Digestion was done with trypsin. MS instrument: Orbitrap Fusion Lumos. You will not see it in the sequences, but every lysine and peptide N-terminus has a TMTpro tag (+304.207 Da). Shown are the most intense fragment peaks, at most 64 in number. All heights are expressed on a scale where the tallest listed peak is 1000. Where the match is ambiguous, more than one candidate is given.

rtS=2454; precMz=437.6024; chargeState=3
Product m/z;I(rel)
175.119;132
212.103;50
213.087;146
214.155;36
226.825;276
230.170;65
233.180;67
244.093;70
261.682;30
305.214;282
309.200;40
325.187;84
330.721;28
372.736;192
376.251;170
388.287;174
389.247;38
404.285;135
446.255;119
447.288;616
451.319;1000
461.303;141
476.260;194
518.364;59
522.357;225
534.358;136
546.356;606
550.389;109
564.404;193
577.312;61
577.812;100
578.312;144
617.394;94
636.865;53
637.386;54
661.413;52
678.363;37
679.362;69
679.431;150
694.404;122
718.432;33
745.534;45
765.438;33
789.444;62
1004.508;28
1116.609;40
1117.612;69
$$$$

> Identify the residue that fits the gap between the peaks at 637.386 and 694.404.
Gap of 57.018 observed, consistent with residue mass 57.021 for glycine (G).

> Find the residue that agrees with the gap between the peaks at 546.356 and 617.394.
Measured gap 71.038 versus residue mass 71.037: a match to alanine (A).

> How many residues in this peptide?
Peptide length = 8 residues.

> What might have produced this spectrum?
AAVAGDAK
Estimated confidence: very high, 99%
Other contenders: none

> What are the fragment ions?
- y(1), 451.319
- b(2), 447.288
- b(3), 546.356
- cleaved tag, 305.214
- y(2), 522.357
- b(1), 376.251
- y(4), 694.404
- b(4), 617.394
- internal AGD, 244.093
- b(6), 789.444
- a(3), 518.364
- y(3), 637.386
- y(5), 765.438
- y(2)++, 261.682

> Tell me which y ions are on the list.
y1, y2, y3, y4 and y5.

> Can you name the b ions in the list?
b1, b2, b3, b4 and b6.